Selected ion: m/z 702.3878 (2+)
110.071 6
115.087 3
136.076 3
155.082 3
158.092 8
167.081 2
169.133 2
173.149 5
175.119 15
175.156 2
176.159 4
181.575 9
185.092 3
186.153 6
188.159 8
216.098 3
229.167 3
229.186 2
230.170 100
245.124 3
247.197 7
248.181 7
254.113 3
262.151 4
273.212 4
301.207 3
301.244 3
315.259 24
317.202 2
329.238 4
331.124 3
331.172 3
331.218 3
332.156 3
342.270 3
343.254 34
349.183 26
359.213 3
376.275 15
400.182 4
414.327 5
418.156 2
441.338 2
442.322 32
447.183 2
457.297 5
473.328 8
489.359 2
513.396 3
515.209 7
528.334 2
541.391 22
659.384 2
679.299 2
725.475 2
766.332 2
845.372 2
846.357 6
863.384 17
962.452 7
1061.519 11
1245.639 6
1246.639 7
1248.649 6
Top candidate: [+229.1629]-IVVPSSQDSSR
Assignment confidence: 0.99
Modifications: a TMT 6/10/11-plex tag on the N-terminus; Elemental formula: C56[13C]4H103N16[15N]O21; Calculated mass: 1402.7619 Da; Share of listed intensity explained: 69%; Cleavages seen: 8 of 10; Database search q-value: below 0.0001; Protein match: Ankyrin repeat domain 50 (Ankrd50, F7BE84)
Annotation: 175.119 = y1, 262.151 = y2, 349.183 = y3, 679.299 = y6, 766.332 = y7, 863.384 = y8, 962.452 = y9, 1061.519 = y10, 343.254 = b1, 442.322 = b2, 541.391 = b3, 725.475 = b5, 158.092 = y1-NH3, 245.124 = y2-NH3, 331.172 = y3-H2O, 332.156 = y3-NH3, 447.183 = y4-NH3, 845.372 = y8-H2O, 846.357 = y8-NH3, 315.259 = a1, 414.327 = a2, 513.396 = a3, 167.081 = internal-PS-H2O, 185.092 = internal-PS, 216.098 = internal-SQ, 331.124 = internal-SQD, 400.182 = internal-PSSQ, 418.156 = internal-SSQD, 515.209 = internal-PSSQD, 230.170 = whole tag

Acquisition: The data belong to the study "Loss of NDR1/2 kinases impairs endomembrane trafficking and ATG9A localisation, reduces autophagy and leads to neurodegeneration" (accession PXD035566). The specimen is from Mus musculus. Conditions of this sample: strain: C57BL/6J background; material: hippocampus; time: postnatal day 20; extract: total proteome (phospho-enrichment flow-through), high-pH reversed-phase fraction; tmt mix: 5 control and 5 Ndr1/2 double knockout hippocampi; fraction: high-pH fraction 4. The protease used was trypsin. Precursors were fragmented using HCD; instrument: Orbitrap Eclipse.